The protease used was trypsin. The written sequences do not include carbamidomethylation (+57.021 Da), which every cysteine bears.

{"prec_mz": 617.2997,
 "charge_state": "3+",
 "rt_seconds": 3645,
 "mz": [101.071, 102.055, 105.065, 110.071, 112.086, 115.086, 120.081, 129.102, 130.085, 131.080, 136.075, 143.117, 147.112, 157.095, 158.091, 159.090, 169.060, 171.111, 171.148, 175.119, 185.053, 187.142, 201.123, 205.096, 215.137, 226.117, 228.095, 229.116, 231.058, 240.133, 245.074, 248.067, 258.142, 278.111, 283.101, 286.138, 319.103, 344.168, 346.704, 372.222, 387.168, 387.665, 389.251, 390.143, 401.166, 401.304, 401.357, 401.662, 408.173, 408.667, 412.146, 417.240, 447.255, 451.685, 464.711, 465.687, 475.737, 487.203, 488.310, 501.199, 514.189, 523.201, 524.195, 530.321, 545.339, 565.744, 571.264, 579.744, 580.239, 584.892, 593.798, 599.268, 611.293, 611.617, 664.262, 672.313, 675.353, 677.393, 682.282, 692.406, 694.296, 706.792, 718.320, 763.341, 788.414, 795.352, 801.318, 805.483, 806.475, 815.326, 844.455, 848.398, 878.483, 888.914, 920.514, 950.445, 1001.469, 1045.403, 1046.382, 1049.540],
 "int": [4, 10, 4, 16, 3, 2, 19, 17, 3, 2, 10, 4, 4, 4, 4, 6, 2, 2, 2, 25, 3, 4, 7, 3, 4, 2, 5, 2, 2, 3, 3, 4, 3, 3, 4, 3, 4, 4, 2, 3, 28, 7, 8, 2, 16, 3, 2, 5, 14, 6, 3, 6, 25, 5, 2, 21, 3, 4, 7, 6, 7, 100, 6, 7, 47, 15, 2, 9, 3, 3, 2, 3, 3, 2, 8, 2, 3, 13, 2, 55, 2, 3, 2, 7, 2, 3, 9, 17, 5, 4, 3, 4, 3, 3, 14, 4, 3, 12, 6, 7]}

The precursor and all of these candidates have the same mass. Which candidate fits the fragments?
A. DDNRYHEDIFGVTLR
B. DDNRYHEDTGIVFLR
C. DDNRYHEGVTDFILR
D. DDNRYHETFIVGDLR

Option A, DDNRYHEDIFGVTLR.

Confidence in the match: 99%
Fragment annotation:
imm(E)	102.055
imm(H)	110.071
imm(R-NH3)	112.086
imm(F)	120.081
int(GV-CO)	129.102
imm(Y)	136.075
int(GV)	157.095
y1-NH3+	158.091
y1+	175.119
int(TL-CO)	187.142
int(VT)	201.123
int(FG)	205.096
int(TL)	215.137
int(DI)	229.116
b2+	231.058
int(GVT-H2O)	240.133
int(ED)	245.074
int(GVT)	258.142
y6++	346.704
y3-NH3+	372.222
y3+	389.251
b6++	401.166
b6++ isotope	401.662
b7++	465.687
y4+	488.310
b4+	501.199
b8-H2O++	514.189
b8++	523.201
y5+	545.339
int(NRYH)	571.264
b9++	579.744
b9++ isotope	580.239
y10++	593.798
p-H2O+++	611.293
p-NH3+++	611.617
b5+	664.262
y11++	675.353
y6+	692.406
b6+	801.318
y7+	805.483
y7+ isotope	806.475
y8+	920.514
b8+	1045.403
y9+	1049.540